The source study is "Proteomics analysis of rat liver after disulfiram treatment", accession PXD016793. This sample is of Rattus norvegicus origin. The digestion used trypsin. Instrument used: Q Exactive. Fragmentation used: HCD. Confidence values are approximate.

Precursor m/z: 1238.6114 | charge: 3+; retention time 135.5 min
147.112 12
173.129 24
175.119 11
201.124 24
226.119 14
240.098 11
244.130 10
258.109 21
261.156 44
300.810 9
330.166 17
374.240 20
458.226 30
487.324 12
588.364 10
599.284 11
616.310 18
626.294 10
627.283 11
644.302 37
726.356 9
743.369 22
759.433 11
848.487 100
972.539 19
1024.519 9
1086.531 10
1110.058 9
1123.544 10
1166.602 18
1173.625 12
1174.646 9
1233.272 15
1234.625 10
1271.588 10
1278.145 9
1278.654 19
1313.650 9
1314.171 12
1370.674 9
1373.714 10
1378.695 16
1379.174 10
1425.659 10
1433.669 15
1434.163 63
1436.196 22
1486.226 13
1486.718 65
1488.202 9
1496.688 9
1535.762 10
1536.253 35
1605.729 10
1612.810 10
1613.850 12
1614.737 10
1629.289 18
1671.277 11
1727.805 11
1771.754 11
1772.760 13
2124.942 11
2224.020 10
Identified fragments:
y7: 848.487
y2: 261.156
b5: 644.302
y28^2 isotope: 1536.253
b4: 458.226
b2: 201.124
a2: 173.129
b6: 743.369
internal EQ: 258.109
y3: 374.240
y23^2 isotope: 1278.654
a5: 616.310
b3: 330.166
b26^2: 1433.669
y27^2: 1486.226
b15 isotope: 1772.760
y4: 487.324
y1: 147.112
internal EQ-18: 240.098
b5-17: 627.283
b15: 1771.754
y28^2: 1535.762
y2-17: 244.130
y5: 588.364
b29-17^2: 1605.729
y22^2: 1234.625
b5-18: 626.294
y24^2: 1313.650
b13: 1496.688
b6-17: 726.356
y23^2: 1278.145
Hits:
1. SLEQWVTDEASHLC[Carbamidomethyl]DALTAEAGRPLDPYTLLNK (secure)
Mods: carbamidomethylation on C14
Formula: C162H253N43O55S
Monoisotopic mass: 3712.8043 Da
Explained intensity: 55%
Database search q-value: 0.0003
Protein match: Cytochrome P450 2D3 (Cyp2d3, P12938)
Residues: 151-183
Species: Rattus norvegicus
Stretches of unproven order: S1-L2, T7-E9, H12-L13, C14-D15, A16-D26, P27-Y28